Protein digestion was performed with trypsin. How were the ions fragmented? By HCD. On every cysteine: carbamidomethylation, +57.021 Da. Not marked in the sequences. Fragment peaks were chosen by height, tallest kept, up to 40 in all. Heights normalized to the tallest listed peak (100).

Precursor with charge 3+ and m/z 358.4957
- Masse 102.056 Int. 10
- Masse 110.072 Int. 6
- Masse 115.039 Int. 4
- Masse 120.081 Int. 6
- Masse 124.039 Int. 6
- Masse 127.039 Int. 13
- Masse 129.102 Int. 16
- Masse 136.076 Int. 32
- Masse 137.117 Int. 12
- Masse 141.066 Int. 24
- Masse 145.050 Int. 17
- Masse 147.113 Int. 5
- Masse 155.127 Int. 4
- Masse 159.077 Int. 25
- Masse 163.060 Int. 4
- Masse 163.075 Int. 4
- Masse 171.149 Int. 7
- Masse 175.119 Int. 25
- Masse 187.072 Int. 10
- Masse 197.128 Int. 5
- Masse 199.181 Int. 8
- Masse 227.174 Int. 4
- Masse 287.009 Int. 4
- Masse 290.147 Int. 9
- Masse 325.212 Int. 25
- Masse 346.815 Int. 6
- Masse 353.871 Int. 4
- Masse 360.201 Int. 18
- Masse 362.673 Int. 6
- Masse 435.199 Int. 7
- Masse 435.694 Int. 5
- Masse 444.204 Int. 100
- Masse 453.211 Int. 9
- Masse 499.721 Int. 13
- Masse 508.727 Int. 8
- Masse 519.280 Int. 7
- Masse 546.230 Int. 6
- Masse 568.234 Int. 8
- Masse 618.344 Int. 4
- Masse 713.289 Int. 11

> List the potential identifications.
GEYRDYDR - 99%

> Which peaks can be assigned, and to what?
102.06 immonium E | 136.08 immonium Y | 159.08 a2 | 175.12 y1 | 187.07 b2 | 290.15 y2 | 362.67 y5^2 | 435.20 y3-18 | 435.69 y6-17^2 | 444.20 y6^2 | 453.21 y3 | 499.72 y7-18^2 | 508.73 y7^2 | 568.23 y4